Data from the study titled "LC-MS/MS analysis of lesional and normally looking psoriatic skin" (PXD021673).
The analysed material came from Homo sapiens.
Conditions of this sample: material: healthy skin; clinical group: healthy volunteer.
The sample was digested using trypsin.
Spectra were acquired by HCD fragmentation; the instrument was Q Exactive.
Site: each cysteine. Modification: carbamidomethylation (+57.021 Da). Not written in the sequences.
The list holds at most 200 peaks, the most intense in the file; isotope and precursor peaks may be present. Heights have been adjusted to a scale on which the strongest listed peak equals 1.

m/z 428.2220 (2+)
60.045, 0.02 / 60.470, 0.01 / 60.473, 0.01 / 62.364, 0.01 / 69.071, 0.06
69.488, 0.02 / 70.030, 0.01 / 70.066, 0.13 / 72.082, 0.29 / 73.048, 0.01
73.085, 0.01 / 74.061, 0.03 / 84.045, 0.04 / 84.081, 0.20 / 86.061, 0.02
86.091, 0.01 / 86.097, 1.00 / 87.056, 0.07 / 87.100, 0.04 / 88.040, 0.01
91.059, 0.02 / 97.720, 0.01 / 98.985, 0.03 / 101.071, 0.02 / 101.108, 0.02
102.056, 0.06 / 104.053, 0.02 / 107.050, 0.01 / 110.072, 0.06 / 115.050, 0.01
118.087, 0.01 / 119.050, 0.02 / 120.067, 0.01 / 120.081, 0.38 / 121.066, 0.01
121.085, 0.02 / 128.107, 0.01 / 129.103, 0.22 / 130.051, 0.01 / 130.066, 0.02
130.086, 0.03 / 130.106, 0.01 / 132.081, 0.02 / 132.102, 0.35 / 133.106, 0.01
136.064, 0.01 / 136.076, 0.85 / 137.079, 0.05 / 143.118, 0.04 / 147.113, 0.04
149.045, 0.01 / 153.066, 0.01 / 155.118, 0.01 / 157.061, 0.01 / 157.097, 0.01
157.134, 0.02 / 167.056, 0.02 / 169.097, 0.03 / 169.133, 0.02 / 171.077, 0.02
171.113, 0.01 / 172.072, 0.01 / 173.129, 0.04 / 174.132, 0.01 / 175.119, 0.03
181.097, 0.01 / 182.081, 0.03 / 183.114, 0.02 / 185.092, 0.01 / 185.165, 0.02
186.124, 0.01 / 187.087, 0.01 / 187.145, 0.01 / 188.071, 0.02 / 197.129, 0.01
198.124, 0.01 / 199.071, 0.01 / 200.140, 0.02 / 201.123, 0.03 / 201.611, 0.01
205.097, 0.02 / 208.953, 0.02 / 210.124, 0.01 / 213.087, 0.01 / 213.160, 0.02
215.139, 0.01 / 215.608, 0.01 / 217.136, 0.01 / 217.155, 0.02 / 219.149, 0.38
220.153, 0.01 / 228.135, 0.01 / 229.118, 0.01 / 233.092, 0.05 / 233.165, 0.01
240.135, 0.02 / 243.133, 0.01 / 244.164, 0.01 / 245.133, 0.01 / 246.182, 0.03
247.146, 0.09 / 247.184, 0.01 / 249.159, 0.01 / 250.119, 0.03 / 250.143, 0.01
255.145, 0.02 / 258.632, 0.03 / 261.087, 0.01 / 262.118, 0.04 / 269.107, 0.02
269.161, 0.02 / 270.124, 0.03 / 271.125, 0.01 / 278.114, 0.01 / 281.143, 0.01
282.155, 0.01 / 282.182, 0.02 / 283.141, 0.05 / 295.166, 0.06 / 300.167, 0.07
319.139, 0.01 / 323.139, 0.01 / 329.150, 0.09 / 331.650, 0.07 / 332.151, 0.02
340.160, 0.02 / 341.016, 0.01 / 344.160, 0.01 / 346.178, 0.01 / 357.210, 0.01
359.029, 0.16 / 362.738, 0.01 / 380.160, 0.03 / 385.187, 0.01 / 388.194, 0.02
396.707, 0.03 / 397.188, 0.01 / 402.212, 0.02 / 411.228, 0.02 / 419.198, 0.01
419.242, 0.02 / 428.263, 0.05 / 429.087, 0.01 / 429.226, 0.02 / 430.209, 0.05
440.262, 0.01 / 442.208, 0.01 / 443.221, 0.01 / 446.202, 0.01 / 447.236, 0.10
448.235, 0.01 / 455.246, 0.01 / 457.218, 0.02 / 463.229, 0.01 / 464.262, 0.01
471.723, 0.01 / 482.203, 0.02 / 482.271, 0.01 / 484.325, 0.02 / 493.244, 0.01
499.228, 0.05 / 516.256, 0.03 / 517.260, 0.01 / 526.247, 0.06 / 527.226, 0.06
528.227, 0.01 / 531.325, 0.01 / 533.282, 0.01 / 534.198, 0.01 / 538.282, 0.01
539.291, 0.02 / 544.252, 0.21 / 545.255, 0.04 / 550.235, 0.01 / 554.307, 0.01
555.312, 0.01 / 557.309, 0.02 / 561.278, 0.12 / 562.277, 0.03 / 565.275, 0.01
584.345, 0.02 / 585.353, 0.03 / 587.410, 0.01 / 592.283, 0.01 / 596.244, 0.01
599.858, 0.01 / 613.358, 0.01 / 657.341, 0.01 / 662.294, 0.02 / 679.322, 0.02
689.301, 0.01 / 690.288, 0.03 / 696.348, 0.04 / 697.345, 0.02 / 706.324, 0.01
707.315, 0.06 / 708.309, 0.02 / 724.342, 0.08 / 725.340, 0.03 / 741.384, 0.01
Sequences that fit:
- KGNFNYI 0.95
Mods: none; Elemental formula: C40H58N10O11; Mass error: +0.9 ppm; Share of listed intensity explained: 50%; Backbone bonds with an ion: 5 of 6; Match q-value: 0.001; Peptide ends: one end was not made by the enzyme; Residues the ladder does not order: K1-G2
Marked peaks:
132.102  y(1)
295.166  y(2)
186.124  b(2)
300.167  b(3)
447.236  b(4)
561.278  b(5)
281.143  b(5)++
724.342  b(6)
169.097  b(2)-NH3
282.155  b(3)-H2O
283.141  b(3)-NH3
430.209  b(4)-NH3
215.608  b(4)-NH3++
544.252  b(5)-NH3
707.315  b(6)-NH3
101.108  a(1)
419.242  a(4)
533.282  a(5)
696.348  a(6)
172.072  internal GN
250.119  internal NY-CO
262.118  internal NF
278.114  internal NY
319.139  internal GNF
84.081  immonium K-NH3
86.097  immonium L/I
87.056  immonium N
120.081  immonium F
136.076  immonium Y
87.100  immonium L/I isotope
121.085  immonium F isotope
133.106  y(1) isotope
137.079  immonium Y isotope
448.235  b(4) isotope
545.255  b(5)-NH3 isotope
562.277  b(5) isotope
697.345  a(6) isotope
725.340  b(6) isotope